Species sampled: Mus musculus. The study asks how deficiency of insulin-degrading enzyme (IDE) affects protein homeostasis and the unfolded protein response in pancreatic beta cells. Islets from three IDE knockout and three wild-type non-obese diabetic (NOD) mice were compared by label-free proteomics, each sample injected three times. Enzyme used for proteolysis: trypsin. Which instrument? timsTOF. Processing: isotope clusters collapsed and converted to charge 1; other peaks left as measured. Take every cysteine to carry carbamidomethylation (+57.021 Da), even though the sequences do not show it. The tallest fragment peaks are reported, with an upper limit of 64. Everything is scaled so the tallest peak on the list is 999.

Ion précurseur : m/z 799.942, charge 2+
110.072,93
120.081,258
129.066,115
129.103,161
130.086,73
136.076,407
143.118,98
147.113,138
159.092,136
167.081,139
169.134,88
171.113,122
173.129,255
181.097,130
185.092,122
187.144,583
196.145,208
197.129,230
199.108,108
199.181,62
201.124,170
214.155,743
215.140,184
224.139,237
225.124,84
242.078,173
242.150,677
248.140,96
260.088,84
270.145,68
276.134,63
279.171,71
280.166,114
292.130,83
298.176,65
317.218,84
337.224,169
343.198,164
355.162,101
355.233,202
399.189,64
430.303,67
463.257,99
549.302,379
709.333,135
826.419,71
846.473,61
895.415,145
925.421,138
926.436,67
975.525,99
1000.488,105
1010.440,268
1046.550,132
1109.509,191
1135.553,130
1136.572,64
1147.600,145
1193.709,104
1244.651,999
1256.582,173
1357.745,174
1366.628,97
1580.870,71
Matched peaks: 147.113 -> y1 +K | 317.218 -> y3 +GL | 430.303 -> y4 +L | 846.473 -> y7 +ETW | 975.525 -> y8 +E | 1046.550 -> y9 +A | 1147.600 -> y10 +T | 1244.651 -> y11 +P | 1357.745 -> y12 +L | 242.150 -> b2 +QI | 355.233 -> b3 +L | 129.103 -> y1-H2O | 130.086 -> y1-NH3 | 224.139 -> b2-H2O | 225.124 -> b2-NH3 | 337.224 -> b3-H2O | 214.155 -> a2 | 270.145 -> internal PTA | 399.189 -> internal PTAE | 159.092 -> Imm-W
Peptide: QILPTAEETWLGLK, probability 50% / QIIPTAEETWLGLK, probability 50%
I/L variants: identical fragment masses.
Measured neutral mass: 1597.869 Da